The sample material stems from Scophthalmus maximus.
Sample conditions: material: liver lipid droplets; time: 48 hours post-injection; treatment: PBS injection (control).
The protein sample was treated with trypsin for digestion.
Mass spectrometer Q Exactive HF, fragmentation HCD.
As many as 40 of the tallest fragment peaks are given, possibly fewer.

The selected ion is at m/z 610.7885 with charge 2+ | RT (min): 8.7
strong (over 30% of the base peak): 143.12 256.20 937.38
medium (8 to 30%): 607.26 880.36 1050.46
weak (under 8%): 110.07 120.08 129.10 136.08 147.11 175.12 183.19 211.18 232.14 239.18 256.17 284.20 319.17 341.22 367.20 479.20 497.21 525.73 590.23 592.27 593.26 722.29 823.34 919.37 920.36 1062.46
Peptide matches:
1. [Carbamidomethyl]-LIGGTDQC[Carbamidomethyl]SGR	80%
2. something unlisted	20%
Assigned peaks: 143.12 (a(1)), 175.12 (y(1)), 232.14 (y(2)), 256.20 (a(2)), 284.20 (b(2)), 319.17 (y(3)), 341.22 (b(3)), 479.20 (y(4)), 525.73 (y(10)²⁺), 590.23 (y(5)-NH3), 607.26 (y(5)), 722.29 (y(6)), 823.34 (y(7)), 880.36 (y(8)), 919.37 (y(9)-H2O), 920.36 (y(9)-NH3), 937.38 (y(9)), 1050.46 (y(10))